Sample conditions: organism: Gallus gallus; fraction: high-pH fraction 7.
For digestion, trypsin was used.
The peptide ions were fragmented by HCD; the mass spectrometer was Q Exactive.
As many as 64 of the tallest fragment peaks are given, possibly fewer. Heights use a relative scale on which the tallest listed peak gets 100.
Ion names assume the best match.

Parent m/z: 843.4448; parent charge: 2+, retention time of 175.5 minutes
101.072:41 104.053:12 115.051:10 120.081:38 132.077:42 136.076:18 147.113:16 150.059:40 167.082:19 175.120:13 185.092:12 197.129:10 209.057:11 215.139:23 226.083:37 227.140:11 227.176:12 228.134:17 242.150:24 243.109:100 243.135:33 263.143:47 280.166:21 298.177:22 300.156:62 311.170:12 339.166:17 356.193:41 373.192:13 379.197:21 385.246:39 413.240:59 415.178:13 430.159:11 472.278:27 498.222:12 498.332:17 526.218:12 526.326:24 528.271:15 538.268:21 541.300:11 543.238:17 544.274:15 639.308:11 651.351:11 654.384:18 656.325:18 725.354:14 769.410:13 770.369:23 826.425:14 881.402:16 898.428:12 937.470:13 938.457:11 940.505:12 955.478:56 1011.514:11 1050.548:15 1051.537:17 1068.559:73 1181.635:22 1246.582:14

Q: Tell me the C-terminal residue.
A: Methionine, i.e. M.

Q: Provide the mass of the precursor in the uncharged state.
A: The calculation (m/z − 1.00728) × 2 returns 1684.875 Da.

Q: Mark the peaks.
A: Q immonium = 101.072; M immonium = 104.053; y1 = 150.059; a2 = 215.139; b2 = 243.135; y2 = 263.143; b3 = 300.156; int(INQ) = 356.193; y3-H2O = 373.192; a4 = 385.246; b4 = 413.240; int(QADD) = 430.159; a5 = 498.332; b5 = 526.326; b6 = 654.384; b9-H2O = 937.470; b9-NH3 = 938.457; b9 = 955.478; b10-H2O = 1050.548; b10-NH3 = 1051.537; b10 = 1068.559; b11 = 1181.635

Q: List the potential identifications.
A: LEGLIQADDLINQLM [99%]

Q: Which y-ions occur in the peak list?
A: y1 and y2.

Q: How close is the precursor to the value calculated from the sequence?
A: The error is +2.7 ppm, given a calculated m/z of 843.4426.

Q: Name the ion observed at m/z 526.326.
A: The annotation at m/z 526.326 is b5, which stands for the first 5 residues (LEGLI), charge 1+.

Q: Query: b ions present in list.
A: b2, b3, b4, b5, b6, b9, b10 and b11.